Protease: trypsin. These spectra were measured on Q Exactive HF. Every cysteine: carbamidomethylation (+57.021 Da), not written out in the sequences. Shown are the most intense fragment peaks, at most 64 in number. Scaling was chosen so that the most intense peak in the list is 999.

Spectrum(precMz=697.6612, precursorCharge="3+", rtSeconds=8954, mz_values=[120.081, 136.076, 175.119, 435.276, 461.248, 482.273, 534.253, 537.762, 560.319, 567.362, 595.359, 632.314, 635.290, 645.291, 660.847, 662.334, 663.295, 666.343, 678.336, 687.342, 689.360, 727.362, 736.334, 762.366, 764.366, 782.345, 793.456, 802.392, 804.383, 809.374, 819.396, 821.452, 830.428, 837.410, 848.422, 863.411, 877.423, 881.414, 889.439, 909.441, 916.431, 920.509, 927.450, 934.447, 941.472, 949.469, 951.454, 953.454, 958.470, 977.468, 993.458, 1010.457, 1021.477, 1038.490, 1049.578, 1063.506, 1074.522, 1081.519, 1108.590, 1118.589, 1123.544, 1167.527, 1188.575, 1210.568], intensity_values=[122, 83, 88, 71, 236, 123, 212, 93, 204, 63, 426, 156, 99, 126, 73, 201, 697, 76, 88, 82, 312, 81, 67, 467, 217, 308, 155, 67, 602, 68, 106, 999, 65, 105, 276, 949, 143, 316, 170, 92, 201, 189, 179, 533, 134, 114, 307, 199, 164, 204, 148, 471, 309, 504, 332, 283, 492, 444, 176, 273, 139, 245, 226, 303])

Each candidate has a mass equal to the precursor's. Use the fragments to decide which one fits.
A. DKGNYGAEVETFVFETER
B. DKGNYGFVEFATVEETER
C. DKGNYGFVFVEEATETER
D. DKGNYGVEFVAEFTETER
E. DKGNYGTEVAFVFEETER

B fits best. Series b and y, matched ions: 4 for A, 11 for B, 7 for C, 5 for D and 7 for E.

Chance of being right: 0.99
Fragment annotation: y1 at 175.119, y4 at 534.253, y5 at 663.295, y6 at 762.366, y7 at 863.411, y8 at 934.447, y9 at 1081.519, y10 at 1210.568, b7 at 782.345, b8 at 881.414, b9 at 1010.457, y5-18 at 645.291, y8-18 at 916.431, y9-18 at 1063.506, Imm-F at 120.081, Imm-Y at 136.076